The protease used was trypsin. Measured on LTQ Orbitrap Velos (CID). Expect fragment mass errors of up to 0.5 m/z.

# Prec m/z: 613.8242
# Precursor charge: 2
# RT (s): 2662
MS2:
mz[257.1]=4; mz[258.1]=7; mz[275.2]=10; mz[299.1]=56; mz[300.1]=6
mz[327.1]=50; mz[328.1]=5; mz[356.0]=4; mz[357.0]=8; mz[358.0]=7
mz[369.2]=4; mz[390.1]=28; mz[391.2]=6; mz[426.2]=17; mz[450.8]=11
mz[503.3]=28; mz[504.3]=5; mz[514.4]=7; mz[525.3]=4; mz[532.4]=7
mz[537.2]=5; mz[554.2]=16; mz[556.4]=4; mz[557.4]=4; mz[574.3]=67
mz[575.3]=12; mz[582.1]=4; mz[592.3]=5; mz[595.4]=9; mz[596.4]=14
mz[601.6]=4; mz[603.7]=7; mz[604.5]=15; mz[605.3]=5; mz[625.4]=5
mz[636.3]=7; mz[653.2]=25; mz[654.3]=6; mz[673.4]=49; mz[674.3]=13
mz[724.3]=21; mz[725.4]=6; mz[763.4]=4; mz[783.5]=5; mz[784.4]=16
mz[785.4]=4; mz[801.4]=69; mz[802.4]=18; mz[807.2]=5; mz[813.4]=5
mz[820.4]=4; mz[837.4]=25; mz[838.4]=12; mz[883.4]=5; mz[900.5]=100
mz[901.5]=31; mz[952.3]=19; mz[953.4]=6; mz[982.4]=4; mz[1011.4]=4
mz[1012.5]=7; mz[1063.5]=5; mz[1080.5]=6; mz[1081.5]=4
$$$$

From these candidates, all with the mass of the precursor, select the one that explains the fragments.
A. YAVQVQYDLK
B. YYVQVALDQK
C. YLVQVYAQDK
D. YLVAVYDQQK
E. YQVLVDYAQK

YYVQVALDQK, choice B. Counting the matched b and y ions gives 3 for A, 18 for B, 8 for C, 7 for D and 8 for E.

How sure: 99%
Matched peaks: 257.1 is y2-18; 258.1 is y2-17; 275.2 is y2; 299.1 is a2; 327.1 is b2; 390.1 is y3; 391.2 is y3 iso1; 426.2 is b3; 450.8 is y8^2+; 503.3 is y4; 504.3 is y4 iso1; 532.4 is y9^2+; 537.2 is b4-17; 554.2 is b4; 574.3 is y5; 575.3 is y5 iso1; 636.3 is b5-17; 653.2 is b5; 654.3 is b5 iso1; 673.4 is y6; 674.3 is y6 iso1; 724.3 is b6; 725.4 is b6 iso1; 783.5 is y7-18; 784.4 is y7-17; 785.4 is y7-17 iso1; 801.4 is y7; 802.4 is y7 iso1; 820.4 is b7-17; 837.4 is b7; 838.4 is b7 iso1; 883.4 is y8-17; 900.5 is y8; 901.5 is y8 iso1; 952.3 is b8; 953.4 is b8 iso1; 1080.5 is b9; 1081.5 is b9 iso1